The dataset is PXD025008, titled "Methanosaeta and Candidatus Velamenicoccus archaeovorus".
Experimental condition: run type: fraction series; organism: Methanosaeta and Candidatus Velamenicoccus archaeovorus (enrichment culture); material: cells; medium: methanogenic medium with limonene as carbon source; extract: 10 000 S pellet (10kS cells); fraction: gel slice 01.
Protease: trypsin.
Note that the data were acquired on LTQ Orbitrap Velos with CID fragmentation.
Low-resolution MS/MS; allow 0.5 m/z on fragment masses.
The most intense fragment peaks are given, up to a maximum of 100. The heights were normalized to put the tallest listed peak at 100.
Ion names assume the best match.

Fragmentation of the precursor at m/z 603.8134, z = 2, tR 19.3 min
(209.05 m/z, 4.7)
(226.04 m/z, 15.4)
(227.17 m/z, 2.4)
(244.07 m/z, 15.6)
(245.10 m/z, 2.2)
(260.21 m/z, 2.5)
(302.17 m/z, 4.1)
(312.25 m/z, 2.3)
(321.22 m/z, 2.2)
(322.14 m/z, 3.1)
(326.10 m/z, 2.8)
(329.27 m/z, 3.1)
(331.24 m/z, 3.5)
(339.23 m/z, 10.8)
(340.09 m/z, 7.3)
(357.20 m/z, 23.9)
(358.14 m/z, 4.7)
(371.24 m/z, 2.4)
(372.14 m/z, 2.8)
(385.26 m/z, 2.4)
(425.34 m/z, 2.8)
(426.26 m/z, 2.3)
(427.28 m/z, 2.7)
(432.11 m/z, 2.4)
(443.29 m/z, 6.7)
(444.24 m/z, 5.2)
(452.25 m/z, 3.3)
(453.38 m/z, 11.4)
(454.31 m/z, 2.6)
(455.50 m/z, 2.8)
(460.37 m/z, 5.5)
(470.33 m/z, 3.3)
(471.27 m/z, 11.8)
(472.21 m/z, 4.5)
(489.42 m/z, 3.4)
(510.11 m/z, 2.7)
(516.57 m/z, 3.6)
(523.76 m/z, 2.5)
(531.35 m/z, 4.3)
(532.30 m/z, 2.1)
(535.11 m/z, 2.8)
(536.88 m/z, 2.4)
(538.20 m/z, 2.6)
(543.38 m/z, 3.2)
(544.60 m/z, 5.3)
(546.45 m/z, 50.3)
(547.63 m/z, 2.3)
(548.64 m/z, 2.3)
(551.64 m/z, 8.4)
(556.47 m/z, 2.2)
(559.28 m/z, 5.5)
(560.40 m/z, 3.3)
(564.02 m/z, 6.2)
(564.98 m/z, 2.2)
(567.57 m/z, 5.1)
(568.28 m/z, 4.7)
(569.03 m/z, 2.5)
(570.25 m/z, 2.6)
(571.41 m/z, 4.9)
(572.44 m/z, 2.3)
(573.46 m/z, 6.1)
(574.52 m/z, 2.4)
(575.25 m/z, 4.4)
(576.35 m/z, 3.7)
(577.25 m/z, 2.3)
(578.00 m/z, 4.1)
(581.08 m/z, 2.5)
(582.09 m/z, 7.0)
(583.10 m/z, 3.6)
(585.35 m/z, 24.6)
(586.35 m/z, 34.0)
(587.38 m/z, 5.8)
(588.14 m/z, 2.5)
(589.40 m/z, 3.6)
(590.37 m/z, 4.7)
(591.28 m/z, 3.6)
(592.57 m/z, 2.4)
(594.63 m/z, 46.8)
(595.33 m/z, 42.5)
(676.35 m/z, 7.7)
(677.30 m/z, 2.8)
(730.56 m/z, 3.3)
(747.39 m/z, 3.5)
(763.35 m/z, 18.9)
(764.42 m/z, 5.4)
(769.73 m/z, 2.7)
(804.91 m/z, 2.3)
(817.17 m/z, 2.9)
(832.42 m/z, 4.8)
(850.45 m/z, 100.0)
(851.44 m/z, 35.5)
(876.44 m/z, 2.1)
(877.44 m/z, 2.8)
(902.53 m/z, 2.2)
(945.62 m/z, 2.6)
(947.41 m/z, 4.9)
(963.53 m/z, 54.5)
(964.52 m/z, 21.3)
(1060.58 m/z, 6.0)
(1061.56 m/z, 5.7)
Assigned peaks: 850.45: y8 | 963.53: y9 | 546.45: y10++ | 594.63: parent-H2O++ | 851.44: y8 iso1 | 357.20: b3 | 964.52: y9 iso1 | 763.35: y7 | 244.07: b2 | 226.04: b2-H2O | 339.23: b3-H2O | 676.35: y6 | 443.29: y4-NH3 | 1060.58: b10 | 460.37: y4 | 764.42: y7 iso1 | 947.41: b9 | 832.42: y8-H2O | 358.14: b3 iso1 | 531.35: b5 | 589.40: y5 | 747.39: b7 | 331.24: y3 | 329.27: a3 | 677.30: y6 iso1 | 427.28: b4-NH3 | 260.21: y2 | 876.44: b8
Putative peptide: DKISSSEEAIK
Assignment confidence: firm, 99%
Modified residues: none
Elemental formula: C50H87N13O21
Calculated mass: 1205.6139 Da
Bonds covered: 10 of 10
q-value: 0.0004
Order not fixed by the main ion series: none